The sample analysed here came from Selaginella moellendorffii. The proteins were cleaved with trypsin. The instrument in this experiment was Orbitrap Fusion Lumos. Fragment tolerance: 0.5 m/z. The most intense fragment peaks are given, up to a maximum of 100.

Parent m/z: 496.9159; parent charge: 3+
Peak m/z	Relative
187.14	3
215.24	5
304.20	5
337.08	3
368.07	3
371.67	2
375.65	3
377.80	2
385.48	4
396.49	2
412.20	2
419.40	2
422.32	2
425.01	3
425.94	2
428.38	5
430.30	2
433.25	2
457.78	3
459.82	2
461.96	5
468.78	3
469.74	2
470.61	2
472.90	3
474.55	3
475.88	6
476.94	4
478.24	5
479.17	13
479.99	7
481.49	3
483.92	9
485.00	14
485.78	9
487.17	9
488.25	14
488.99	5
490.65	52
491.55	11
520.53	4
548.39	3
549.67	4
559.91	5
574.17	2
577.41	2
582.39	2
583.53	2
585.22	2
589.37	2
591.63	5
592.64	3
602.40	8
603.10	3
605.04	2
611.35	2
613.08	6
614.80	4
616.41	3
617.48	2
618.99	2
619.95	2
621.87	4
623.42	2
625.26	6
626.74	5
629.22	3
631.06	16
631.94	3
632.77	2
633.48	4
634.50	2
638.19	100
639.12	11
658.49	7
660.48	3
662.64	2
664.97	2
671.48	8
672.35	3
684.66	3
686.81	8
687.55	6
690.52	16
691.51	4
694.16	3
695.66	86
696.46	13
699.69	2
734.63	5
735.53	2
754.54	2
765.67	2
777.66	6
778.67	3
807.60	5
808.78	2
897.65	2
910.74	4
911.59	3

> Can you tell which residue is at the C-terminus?
Lysine (K)

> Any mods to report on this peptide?
No, nothing to report.

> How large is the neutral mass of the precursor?
1487.726 Da, which is the difference m/z − 1.00728 multiplied by 3.

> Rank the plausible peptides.
  VDAGHVGVEDYISK (0.99)

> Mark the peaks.
b2 215.24, b10++ 490.65, y5 625.26, y12++ 638.19, y13++ 695.66

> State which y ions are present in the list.
y5, y12 and y13.

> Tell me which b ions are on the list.
b2 and b10.